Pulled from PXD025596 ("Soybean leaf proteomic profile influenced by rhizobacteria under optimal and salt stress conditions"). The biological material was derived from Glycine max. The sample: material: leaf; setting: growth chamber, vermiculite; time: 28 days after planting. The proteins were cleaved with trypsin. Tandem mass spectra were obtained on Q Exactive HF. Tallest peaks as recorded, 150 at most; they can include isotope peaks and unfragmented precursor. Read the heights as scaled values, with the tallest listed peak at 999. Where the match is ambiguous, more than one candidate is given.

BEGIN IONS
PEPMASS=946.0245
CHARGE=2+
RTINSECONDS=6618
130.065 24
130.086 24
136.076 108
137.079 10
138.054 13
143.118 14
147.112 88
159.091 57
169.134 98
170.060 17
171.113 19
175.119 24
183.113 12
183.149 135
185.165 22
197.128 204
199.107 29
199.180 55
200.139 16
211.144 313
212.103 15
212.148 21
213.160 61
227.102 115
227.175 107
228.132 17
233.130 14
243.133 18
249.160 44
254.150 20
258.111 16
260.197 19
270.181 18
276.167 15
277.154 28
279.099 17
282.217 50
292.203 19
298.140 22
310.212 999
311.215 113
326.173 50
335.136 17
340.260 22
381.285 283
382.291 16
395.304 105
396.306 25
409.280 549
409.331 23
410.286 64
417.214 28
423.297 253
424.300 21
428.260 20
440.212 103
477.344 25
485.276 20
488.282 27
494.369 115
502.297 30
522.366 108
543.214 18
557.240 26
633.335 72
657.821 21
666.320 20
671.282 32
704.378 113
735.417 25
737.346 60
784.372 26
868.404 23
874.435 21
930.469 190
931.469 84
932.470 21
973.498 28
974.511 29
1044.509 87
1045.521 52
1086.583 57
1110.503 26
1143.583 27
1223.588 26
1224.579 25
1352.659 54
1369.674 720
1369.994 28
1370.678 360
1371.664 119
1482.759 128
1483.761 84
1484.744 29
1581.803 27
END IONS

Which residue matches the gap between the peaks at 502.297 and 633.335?
The difference is 131.038, which corresponds to methionine (M), residue mass 131.040.

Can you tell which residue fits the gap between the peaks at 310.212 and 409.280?
Subtraction gives 99.068, which matches the residue mass of valine (V) (99.068).

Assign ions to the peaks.
130.086 = y1-NH3, 147.112 = y1, 169.134 = a2, 183.149 = internal PL-CO, 185.165 = internal LV-CO, 197.128 = b2, 199.107 = internal PE-CO, 200.139 = internal NI-CO, 211.144 = internal PL, 212.103 = internal NP, 212.148 = internal PL iso1, 213.160 = internal LV, 227.102 = internal PE, 228.132 = internal NI, 260.197 = y2, 282.217 = a3, 292.203 = b3-H2O, 298.140 = internal PEA, 310.212 = b3, 311.215 = b3 iso1, 326.173 = internal PEV, 381.285 = a4, 382.291 = a4 iso1, 409.280 = b4, 410.286 = b4 iso1, 423.297 = internal PLVI, 424.300 = internal PLVI iso1, 440.212 = internal PEVN, 485.276 = y4-NH3, 494.369 = a5, 502.297 = y4, 522.366 = b5, 557.240 = internal PEAMQ, 633.335 = y5, 671.282 = internal PEAMQN, 704.378 = y6, 930.469 = y8, 931.469 = y8 iso1, 932.470 = y8 iso2, 1044.509 = y9, 1045.521 = y9 iso1, 1143.583 = y10, 1352.659 = y12-NH3, 1369.674 = y12, 1370.678 = y12 iso1, 1482.759 = y13, 1483.761 = y13 iso1

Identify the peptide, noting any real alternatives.
VPLVIPEVNPEAMQNIK
Confidence: 0.99

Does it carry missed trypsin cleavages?
No.

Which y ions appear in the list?
y1, y2, y4, y5, y6, y8, y9, y10, y12 and y13.

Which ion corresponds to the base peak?
The signal at m/z 310.212 corresponds to b3, namely the first 3 residues (VPL), charge 1+.